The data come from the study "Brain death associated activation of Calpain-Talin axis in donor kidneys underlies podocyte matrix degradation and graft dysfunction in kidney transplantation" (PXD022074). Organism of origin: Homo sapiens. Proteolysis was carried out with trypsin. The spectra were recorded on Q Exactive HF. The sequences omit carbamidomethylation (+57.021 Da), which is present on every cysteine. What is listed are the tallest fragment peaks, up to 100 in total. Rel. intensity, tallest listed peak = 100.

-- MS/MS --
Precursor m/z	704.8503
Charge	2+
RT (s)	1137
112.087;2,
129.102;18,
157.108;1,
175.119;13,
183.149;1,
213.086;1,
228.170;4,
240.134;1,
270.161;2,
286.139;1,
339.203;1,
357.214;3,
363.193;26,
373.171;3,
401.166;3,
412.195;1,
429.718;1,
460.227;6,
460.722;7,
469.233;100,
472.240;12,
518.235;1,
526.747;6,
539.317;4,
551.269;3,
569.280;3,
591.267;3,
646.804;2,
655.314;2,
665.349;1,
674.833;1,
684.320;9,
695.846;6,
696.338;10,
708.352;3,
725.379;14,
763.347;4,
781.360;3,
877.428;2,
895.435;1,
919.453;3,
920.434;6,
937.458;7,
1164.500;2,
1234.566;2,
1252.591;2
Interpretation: VKEDPDGEHARR - 0.99
Modifications: none
Formula: C57H93N21O21
Calculated mass: 1407.6855 Da
Matched intensity: 84%
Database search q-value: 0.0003
Protein: Heterogeneous nuclear ribonucleoprotein M (HNRNPM, P52272)
Protein positions: 144-155
Measured neutral mass: 1407.686 Da
Residues the ladder does not order: P5-D6, G7-E8, H9-R11
Identified fragments: y1 +R at 175.12, y4 +HAR at 539.32, y6 +GE at 725.38, y6 2+ at 363.19, y8 +PD at 937.46, y8 2+ at 469.23, y9 2+ +D at 526.75, y10 2+ +E at 591.27, y11 2+ +K at 655.31, b2 +VK at 228.17, b3 +E at 357.21, b4 +D at 472.24, b6 +PD at 684.32, y1-H2O at 157.11, y6-NH3 at 708.35, y7-NH3 2+ at 412.20, y8-H2O at 919.45, y8-NH3 at 920.43, y8-H2O 2+ at 460.23, y8-NH3 2+ at 460.72, y9-NH3 2+ at 518.24, y10-NH3 at 1164.50, y11-NH3 2+ at 646.80, b3-H2O at 339.20, precursor-H2O 2+ at 695.85, precursor-NH3 2+ at 696.34, int DP at 213.09, int KED at 373.17, imm. R-NH3 at 112.09